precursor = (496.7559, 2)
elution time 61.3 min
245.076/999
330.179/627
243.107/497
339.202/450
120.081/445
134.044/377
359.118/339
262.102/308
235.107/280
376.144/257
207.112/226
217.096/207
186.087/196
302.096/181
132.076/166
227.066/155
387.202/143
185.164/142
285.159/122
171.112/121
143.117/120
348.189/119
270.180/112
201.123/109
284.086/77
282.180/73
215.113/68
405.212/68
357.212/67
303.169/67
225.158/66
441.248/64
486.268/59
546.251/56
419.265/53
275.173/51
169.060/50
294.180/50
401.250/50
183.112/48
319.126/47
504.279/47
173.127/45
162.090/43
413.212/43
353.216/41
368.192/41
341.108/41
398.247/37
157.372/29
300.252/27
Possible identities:
  FSLVGIGGQD: near certain
Modified residues: none
Molecular formula: C44H69N11O15
Precursor error: -0.2 ppm
Bond coverage: 8 of 9
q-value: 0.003
Measured neutral mass: 991.497 Da
Peak identities: 134.04: y1 +D; 262.10: y2 +Q; 319.13: y3 +G; 376.14: y4 +G; 546.25: y6 +GI; 235.11: b2 +FS; 348.19: b3 +L; 504.28: b5 +VG; 245.08: y2-NH3; 302.10: y3-NH3; 359.12: y4-NH3; 217.10: b2-H2O; 330.18: b3-H2O; 486.27: b5-H2O; 207.11: a2; 143.12: internal GI-CO; 171.11: internal GI; 173.13: internal SL-CO; 183.11: internal SL-H2O; 186.09: internal GQ; 201.12: internal SL; 243.11: internal GGQ; 270.18: internal LVG; 357.21: internal SLVG; 120.08: F immonium

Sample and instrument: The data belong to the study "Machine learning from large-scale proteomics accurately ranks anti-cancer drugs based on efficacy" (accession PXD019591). Taxonomy: Homo sapiens. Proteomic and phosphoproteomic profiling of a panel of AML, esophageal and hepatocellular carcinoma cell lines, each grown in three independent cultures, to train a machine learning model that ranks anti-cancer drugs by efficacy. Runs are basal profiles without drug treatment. Sample conditions: material: cancer cell line. Proteolytic enzyme: trypsin. The instrument used was Q Exactive Plus.